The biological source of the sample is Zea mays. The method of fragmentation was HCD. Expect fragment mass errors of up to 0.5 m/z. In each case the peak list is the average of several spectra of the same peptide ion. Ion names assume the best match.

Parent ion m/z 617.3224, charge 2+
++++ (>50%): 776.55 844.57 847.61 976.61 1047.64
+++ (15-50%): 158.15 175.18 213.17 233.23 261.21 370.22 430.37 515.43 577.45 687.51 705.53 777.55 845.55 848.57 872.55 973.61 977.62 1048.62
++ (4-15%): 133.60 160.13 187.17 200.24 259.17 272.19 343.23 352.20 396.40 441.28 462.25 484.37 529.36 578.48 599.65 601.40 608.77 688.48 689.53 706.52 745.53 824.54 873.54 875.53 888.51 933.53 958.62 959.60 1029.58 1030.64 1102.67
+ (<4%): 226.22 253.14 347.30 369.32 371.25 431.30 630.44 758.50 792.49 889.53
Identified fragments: y(1) 175.18, y(4) 430.37, y(5) 577.45, y(6) 705.53, y(7) 776.55, y(8) 847.61, y(9) 976.61, y(10) 1047.64, b(5) 529.36, b(8) 875.53, y(1)-NH3 158.15, y(6)-H2O 687.51, y(7)-H2O 758.50, y(9)-H2O 958.62, y(10)-H2O 1029.58, y(10)-H2O^2 515.43, b(3)-H2O 369.32, b(3)-NH3 370.22, b(4)-NH3 441.28, b(3)-NH3 M+1 371.25, y(4) M+1 431.30, y(5) M+1 578.48, y(6) M+1 706.52, y(7) M+1 777.55, y(8) M+1 848.57, y(9) M+1 977.62, y(10) M+1 1048.62
Candidate sequences: {"WAEAAQFALAR": "99%"}
Molecular formula: C57H84N16O15; Matched intensity: 61%; Bond coverage: 9 of 10; Order not shown by the fragments: L9-A10